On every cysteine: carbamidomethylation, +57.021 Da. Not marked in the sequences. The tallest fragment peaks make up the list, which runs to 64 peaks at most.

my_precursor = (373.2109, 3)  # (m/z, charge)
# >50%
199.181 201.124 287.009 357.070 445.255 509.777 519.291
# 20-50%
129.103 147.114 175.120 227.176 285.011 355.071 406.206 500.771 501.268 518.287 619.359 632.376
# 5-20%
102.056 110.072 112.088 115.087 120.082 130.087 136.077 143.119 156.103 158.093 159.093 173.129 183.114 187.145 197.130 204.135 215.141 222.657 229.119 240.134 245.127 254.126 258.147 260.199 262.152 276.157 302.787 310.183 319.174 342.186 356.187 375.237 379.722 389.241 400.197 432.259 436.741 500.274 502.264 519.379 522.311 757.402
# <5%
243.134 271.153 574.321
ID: VENRPFLSR
Reliability: 99%
PTMs: none; Elemental formula: C49H80N16O14; Matched intensity: 40%; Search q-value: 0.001; Source protein: Neurotrimin (Ntm, Q62718); Residues: 271-279
Fragment annotation:
a2 201.124
y8^2 509.777
y7^2 445.255
y5 619.359
y1 175.120
y8-NH3^2 501.268
y8-H2O^2 500.771
E immonium 102.056
y2-NH3 245.127
y2 262.152
y1-NH3 158.093
y7-NH3^2 436.741
b2 229.119
R-NH3 immonium 112.088
F immonium 120.082
y3 375.237
internal ENR 400.197
y5^2 310.183
y4 522.311
y6-NH3^2 379.722
Likely interfering peptide: ILLSSGR, 2+, precursor 373.23. Ions: b2 227.176, y3 319.174, y4 406.206, y5 519.291, y6 632.376

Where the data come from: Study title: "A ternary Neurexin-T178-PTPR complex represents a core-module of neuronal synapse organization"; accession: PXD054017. The study's record names Mus musculus and Rattus norvegicus. Digested with trypsin. Spectra were acquired by HCD fragmentation.